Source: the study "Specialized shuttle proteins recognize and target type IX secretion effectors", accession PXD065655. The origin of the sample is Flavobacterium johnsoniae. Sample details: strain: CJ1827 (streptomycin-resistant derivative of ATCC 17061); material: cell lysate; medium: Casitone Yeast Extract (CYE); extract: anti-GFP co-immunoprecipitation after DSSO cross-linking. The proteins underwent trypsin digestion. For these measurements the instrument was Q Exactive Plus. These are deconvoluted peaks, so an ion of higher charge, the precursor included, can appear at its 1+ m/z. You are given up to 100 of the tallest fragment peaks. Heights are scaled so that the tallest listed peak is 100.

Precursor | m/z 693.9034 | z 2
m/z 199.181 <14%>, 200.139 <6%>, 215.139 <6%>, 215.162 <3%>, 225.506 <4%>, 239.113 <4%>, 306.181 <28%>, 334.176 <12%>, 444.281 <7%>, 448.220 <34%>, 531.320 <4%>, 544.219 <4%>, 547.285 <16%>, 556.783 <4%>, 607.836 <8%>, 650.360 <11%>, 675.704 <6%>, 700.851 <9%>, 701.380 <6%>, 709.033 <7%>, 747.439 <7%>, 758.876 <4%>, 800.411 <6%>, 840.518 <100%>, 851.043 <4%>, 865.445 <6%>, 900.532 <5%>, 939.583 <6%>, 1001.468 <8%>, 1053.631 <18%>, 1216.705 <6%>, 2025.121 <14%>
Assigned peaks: 306.181 (a(2)) | 334.176 (b(2)) | 444.281 (y(4)) | 448.220 (b(3)) | 531.320 (y(5)) | 547.285 (b(4)) | 840.518 (y(8)) | 939.583 (y(9)) | 1053.631 (y(10)) | 1216.705 (y(11))
Proposed peptides: {"(cam)-LYNVPVISPLSK": "fairly high, 85%"}
Neutral mass: 1385.792 Da; Residues the ladder does not order: P5-I7, P9-K12